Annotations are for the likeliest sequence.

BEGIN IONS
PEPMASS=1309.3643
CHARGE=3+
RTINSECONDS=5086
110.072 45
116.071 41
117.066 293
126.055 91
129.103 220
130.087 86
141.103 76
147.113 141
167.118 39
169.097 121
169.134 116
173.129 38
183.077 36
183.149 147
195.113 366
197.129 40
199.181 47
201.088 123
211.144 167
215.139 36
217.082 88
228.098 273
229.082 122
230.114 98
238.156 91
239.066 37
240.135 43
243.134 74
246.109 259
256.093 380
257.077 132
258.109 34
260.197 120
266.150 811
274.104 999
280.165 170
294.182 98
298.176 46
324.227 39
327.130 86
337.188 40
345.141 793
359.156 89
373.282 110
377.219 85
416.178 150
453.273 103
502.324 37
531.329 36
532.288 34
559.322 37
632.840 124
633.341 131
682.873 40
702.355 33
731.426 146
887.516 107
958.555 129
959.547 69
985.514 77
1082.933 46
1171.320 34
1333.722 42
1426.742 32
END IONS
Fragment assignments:
110.072  H immonium
117.066  a1
129.103  y1-H2O
130.087  y1-NH3
141.103  internal AP-CO
147.113  y1
167.118  internal PP-CO
169.097  internal AP
169.134  internal PV-CO
183.077  internal EA-H2O
183.149  internal PL-CO
195.113  internal PP
197.129  internal PV
201.088  internal EA
211.144  internal PL
215.139  internal LE-CO
217.082  internal SE
230.114  internal TQ
240.135  internal AAP
243.134  internal LE
246.109  a2
256.093  b2-H2O
258.109  internal QE
260.197  y2
266.150  internal APP
274.104  b2
280.165  internal PVT-H2O
294.182  internal PPV
298.176  internal PVT
324.227  internal PLL
327.130  b3-H2O
337.188  internal AAPP
345.141  b3
359.156  internal TQE
373.282  y3
416.178  b4
453.273  internal EPLL
502.324  y4
532.288  internal PPVTH
559.322  internal PPAPPV
731.426  y6
887.516  y8
958.555  y9
Possible peptides: {"[Carbamidomethyl]-SEAAPPAPPVTHSTPVTVSEPLLEKDFLAGVTQELIK": "weak"}
Observed mass: 3925.071 Da

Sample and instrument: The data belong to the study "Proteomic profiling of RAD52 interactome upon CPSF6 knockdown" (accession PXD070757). The sample analysed here came from Homo sapiens. Sample conditions: strain: HEK293T; material: cells; treatment: RAD52-FLAG bait; extract: anti-FLAG immunoprecipitation. Proteins were subjected to digestion with trypsin. The instrument was Q Exactive, and the fragmentation method was HCD.